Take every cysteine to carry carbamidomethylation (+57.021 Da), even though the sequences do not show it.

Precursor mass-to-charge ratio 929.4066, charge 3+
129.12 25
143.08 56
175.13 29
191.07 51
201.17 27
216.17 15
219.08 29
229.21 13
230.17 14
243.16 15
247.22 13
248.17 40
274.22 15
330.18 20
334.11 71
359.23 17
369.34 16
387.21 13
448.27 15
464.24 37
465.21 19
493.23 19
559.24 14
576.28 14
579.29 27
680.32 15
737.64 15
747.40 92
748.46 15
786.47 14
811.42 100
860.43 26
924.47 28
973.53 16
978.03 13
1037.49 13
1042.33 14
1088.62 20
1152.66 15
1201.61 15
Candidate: SMDLEQECETLREELNETN[Deamidated]SETK
Conf.: 85%
Alternative assignments: none
Mods: deamidation on N19; Formula: C110H180N30O50S2; Precursor error: +2.6 ppm; Backbone bonds with an ion: 9 of 22
Marked peaks: 129.12 [y(1)-H2O], 191.07 [a(2)], 201.17 [b(2)-H2O], 219.08 [b(2)], 230.17 [y(2)-H2O], 248.17 [y(2)], 334.11 [b(3)], 359.23 [y(3)-H2O], 464.24 [y(4)], 576.28 [b(5)], 579.29 [y(5)], 680.32 [y(6)], 811.42 [b(13)++], 1042.33 [y(17)++]

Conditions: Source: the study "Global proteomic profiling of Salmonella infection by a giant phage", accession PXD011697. Source organism: Salmonella phage SPN3US. Sample conditions: material: cells; medium: M9CA medium with glucose. Proteolytic enzyme: trypsin. Data acquired on Orbitrap Fusion Lumos. Fragment m/z values are accurate only to about 0.5.